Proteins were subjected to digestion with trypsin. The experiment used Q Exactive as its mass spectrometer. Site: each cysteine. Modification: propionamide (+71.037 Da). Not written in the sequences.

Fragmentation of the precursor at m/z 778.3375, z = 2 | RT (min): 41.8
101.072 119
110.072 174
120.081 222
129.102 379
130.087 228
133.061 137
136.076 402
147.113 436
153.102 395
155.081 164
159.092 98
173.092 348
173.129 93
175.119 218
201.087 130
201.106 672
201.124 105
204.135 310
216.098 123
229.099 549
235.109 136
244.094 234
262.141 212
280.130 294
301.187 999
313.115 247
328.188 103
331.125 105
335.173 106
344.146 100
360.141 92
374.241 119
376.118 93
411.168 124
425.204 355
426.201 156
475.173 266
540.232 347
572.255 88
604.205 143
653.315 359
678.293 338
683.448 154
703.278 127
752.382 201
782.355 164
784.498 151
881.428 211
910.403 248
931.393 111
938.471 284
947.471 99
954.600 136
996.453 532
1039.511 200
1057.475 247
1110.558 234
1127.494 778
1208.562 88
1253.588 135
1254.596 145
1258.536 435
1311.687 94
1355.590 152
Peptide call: EAPMMDEVLDYDK
Reliability: confident, 99%
Mods: none; Molecular formula: C66H102N14O25S2; Monoisotopic mass: 1554.6582 Da; Share of listed intensity explained: 44%; Backbone bonds with an ion: 11 of 12; Precursor neutral mass: 1554.660 Da; Stretches of unproven order: E1-A2
Peak annotations: 129.102: y1-18, 130.087: y1-17, 136.076: imm(Y), 147.113: y1, 173.092: a2, 201.087: b2, 262.141: y2, 280.130: b3-18, 328.188: int VLD, 344.146: int DEV, 360.141: int PMM, 376.118: int MDE, 411.168: b4-18, 425.204: y3, 540.232: y4, 653.315: y5, 678.293: y11^2, 703.278: int PMMDEV, 752.382: y6, 881.428: y7, 996.453: y8, 1127.494: y9, 1258.536: y10, 1355.590: y11